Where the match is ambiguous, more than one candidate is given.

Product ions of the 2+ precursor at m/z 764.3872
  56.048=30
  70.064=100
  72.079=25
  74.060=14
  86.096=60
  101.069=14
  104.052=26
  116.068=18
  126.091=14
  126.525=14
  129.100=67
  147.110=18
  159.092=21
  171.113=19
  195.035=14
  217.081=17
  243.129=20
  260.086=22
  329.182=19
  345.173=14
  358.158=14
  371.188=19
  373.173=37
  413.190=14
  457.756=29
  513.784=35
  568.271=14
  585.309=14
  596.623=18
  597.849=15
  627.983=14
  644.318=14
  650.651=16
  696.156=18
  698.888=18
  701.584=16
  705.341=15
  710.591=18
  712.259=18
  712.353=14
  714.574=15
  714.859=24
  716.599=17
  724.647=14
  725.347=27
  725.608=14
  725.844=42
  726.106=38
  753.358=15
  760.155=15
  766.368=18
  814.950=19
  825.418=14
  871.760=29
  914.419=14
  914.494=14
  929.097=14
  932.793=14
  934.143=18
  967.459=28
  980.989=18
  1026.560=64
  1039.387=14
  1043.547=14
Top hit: unidentified

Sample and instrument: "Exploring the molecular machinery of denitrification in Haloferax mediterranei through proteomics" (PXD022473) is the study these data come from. Derived from Haloferax mediterranei ATCC 33500. The study characterises the membrane proteome of the haloarchaeon Haloferax mediterranei grown anaerobically with nitrate (denitrifying conditions). Membranes were solubilised with Triton X-100 into micelles, which were enriched for denitrification enzymes by two anion-exchange chromatography steps, and the crude extract and eluates were analysed by LC-MS/MS. Proteins were cut into peptides with trypsin. Fragmented by CID.